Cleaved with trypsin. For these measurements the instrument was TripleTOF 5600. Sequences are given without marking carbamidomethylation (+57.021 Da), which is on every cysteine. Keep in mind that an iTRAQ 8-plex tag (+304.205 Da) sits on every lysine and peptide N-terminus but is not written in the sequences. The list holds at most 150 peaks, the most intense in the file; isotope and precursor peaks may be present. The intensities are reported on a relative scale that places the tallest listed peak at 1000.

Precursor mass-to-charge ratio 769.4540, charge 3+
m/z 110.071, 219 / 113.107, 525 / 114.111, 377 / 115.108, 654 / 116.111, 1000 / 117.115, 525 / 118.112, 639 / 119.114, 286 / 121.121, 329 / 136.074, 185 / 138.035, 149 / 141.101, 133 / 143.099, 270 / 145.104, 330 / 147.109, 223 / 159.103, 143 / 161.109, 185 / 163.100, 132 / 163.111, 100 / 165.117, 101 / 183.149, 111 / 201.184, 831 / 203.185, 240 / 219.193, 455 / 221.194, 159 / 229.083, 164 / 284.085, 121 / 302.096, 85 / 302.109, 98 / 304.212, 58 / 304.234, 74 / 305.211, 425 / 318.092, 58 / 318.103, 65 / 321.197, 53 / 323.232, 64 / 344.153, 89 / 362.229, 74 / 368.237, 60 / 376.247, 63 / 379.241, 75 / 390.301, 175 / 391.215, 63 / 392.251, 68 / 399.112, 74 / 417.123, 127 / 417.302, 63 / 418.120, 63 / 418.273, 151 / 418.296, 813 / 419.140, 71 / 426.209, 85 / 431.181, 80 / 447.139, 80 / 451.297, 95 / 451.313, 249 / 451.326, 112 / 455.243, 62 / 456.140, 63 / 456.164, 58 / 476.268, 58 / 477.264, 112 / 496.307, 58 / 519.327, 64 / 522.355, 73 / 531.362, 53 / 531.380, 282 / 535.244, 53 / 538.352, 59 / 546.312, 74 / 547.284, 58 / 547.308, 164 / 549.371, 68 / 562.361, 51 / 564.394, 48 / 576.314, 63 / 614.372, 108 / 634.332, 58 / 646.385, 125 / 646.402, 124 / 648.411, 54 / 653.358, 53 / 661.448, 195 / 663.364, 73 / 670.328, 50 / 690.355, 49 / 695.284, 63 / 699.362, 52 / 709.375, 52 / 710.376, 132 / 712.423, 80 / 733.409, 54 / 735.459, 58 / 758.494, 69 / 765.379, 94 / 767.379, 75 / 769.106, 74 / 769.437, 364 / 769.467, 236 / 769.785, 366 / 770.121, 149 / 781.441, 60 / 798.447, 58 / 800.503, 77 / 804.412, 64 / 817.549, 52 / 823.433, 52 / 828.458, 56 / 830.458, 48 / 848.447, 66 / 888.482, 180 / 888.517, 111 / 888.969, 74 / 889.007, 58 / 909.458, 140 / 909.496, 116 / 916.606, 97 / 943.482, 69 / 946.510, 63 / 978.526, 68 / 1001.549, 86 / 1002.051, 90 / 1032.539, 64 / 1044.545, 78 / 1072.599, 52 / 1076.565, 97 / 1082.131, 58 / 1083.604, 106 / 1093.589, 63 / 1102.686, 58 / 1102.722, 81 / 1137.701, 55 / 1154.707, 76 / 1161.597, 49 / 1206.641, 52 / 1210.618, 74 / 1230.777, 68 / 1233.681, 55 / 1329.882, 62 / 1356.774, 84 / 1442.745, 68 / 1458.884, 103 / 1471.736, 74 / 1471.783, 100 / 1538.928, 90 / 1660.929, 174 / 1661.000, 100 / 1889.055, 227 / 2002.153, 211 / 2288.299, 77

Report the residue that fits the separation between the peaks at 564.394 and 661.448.
The residue mass of proline (P) is 97.053, which matches the gap of 97.054.

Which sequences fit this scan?
IIN(deam)SDEVQSVVRPIK, 0.99

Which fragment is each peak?
113.107 -> reporter; 114.111 -> reporter; 115.108 -> reporter; 116.111 -> reporter; 117.115 -> reporter; 118.112 -> reporter; 119.114 -> reporter; 121.121 -> reporter; 305.211 -> tag ion; 318.092 -> N(deam)SD internal; 390.301 -> a1; 418.296 -> b1; 451.313 -> y1; 531.380 -> b2; 564.394 -> y2; 646.402 -> b3; 661.448 -> y3; 817.549 -> y4; 830.458 -> b5-H2O; 848.447 -> b5; 888.482 -> y13^2+; 916.606 -> y5; 1076.565 -> b7; 1102.722 -> y7; 1230.777 -> y8; 1458.884 -> y10; 1471.783 -> b11-H2O; 1660.929 -> y12; 1889.055 -> y14

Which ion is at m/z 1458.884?
The signal at m/z 1458.884 is annotated y10: the last 10 residues (EVQSVVRPIK), charge 1+.